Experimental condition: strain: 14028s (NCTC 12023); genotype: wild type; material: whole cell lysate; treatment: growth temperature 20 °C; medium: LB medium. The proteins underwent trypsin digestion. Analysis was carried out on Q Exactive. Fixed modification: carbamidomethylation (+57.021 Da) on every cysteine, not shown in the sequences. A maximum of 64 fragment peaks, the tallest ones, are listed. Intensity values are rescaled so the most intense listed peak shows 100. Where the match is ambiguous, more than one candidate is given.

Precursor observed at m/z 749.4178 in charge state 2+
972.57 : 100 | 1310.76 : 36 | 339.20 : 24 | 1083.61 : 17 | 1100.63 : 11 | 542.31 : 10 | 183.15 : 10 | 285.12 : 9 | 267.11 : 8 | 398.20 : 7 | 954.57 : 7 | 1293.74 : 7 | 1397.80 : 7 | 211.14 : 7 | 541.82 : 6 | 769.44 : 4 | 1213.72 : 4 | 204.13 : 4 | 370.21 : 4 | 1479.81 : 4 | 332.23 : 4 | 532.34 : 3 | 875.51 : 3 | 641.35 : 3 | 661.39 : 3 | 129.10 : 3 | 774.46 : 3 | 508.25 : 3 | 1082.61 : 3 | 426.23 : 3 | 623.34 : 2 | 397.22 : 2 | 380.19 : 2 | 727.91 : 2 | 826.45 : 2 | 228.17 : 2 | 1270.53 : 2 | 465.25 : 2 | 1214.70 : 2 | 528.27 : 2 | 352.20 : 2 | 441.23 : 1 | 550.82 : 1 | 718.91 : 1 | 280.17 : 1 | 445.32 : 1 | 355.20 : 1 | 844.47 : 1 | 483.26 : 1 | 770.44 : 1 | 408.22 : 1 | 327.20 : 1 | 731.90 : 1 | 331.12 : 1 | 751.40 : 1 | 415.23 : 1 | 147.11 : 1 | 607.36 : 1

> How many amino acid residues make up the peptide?
Its length is 14 residues.

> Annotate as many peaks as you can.
| m/z | ion |
|---|---|
| 129.10 | y1-H2O |
| 147.11 | y1 |
| 183.15 | int PI-CO |
| 204.13 | y2 |
| 211.14 | int PI |
| 267.11 | b3-H2O |
| 285.12 | b3 |
| 332.23 | y3 |
| 339.20 | int PIQ |
| 370.21 | a4 |
| 380.19 | b4-H2O |
| 398.20 | b4 |
| 426.23 | int SPIQ |
| 441.23 | int PTLE |
| 445.32 | y4 |
| 508.25 | b5-H2O |
| 528.27 | int PTLES |
| 532.34 | y5 |
| 541.82 | y10-H2O^2 |
| 542.31 | y10-NH3^2 |
| 550.82 | y10^2 |
| 607.36 | y11^2 |
| 641.35 | int PTLESL |
| 661.39 | y6 |
| 774.46 | y7 |
| 875.51 | y8 |
| 954.57 | y9-H2O |
| 972.57 | y9 |
| 1082.61 | y10-H2O |
| 1083.61 | y10-NH3 |
| 1100.63 | y10 |
| 1213.72 | y11 |
| 1293.74 | y12-NH3 |
| 1310.76 | y12 |
| 1397.80 | y13 |

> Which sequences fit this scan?
[+43.0058]-GSPIQPTLESLKGK
Chance of being right: 85%
Other contenders: none of these - 15%

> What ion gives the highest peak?
mz=972.57; ion=y9; description=the last 9 residues (PTLESLKGK), charge 1+